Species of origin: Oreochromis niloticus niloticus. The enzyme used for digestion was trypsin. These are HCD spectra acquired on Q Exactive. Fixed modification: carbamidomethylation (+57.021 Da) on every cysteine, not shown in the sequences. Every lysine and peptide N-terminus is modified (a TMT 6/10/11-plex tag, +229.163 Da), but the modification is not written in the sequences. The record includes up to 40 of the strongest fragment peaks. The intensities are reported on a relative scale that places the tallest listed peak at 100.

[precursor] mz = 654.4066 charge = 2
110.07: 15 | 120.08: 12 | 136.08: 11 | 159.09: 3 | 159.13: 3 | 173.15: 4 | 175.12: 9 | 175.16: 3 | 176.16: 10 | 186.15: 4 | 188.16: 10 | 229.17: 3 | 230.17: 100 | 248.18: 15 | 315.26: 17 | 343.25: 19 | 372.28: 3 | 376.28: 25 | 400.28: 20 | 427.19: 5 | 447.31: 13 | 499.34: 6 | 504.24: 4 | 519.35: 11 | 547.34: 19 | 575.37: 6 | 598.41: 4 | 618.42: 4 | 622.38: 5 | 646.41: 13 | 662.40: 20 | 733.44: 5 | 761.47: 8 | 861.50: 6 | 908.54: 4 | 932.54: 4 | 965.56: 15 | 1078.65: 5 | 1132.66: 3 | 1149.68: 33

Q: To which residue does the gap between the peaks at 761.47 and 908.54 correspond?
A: Observed 147.07, residue mass 147.07, matched to phenylalanine (F).

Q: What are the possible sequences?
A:
#1 LGFVSQAK 99%

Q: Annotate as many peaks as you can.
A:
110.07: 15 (unknown) | 120.08: 12 (imm. F) | 136.08: 11 (unknown) | 159.09: 3 (unknown) | 159.13: 3 (unknown) | 173.15: 4 (unknown) | 175.12: 9 (unknown) | 175.16: 3 (unknown) | 176.16: 10 (unknown) | 186.15: 4 (unknown) | 188.16: 10 (unknown) | 229.17: 3 (unknown) | 230.17: 100 (intact tag) | 248.18: 15 (unknown) | 315.26: 17 (a(1)) | 343.25: 19 (b(1)) | 372.28: 3 (a(2)) | 376.28: 25 (y(1)) | 400.28: 20 (b(2)) | 427.19: 5 (unknown) | 447.31: 13 (y(2)) | 499.34: 6 (unknown) | 504.24: 4 (unknown) | 519.35: 11 (a(3)) | 547.34: 19 (b(3)) | 575.37: 6 (y(3)) | 598.41: 4 (unknown) | 618.42: 4 (a(4)) | 622.38: 5 (unknown) | 646.41: 13 (b(4)) | 662.40: 20 (y(4)) | 733.44: 5 (b(5)) | 761.47: 8 (y(5)) | 861.50: 6 (b(6)) | 908.54: 4 (y(6)) | 932.54: 4 (b(7)) | 965.56: 15 (y(7)) | 1078.65: 5 (unknown) | 1132.66: 3 (unknown) | 1149.68: 33 (unknown)